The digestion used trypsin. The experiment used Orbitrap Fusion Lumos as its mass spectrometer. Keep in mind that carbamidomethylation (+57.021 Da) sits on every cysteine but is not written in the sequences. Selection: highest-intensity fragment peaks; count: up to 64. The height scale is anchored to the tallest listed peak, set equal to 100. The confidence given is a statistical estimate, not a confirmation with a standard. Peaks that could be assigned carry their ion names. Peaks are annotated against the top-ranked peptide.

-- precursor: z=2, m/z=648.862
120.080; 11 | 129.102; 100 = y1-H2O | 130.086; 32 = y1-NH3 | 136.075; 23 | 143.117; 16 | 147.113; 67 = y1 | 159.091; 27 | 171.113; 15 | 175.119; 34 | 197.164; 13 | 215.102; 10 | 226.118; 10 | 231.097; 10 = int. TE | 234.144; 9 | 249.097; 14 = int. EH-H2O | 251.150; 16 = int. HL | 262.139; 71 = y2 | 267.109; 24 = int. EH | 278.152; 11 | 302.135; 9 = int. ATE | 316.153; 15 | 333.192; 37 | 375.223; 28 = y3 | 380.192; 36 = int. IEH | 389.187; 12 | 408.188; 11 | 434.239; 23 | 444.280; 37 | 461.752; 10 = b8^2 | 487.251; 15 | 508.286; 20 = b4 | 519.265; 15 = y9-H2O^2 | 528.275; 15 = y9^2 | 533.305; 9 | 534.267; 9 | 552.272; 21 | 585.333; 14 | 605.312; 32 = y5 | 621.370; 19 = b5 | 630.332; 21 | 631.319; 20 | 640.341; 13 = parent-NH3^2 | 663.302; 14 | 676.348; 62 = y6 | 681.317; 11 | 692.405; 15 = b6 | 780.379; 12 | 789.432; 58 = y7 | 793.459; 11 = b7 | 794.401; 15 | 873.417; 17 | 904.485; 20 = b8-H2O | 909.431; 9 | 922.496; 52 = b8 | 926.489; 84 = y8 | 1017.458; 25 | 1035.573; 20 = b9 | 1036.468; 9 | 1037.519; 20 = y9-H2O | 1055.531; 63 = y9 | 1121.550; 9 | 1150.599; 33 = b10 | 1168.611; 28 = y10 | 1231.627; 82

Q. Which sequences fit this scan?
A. KIEHLATEIDK
Confidence in the match: 99%
Close rivals: none found

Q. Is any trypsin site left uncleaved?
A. 1 missed, following K1.

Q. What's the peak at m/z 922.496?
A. m/z 922.496 is identified as b8, representing the first 8 residues (KIEHLATE), charge 1+.

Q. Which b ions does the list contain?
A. b4, b5, b6, b7, b8, b9 and b10.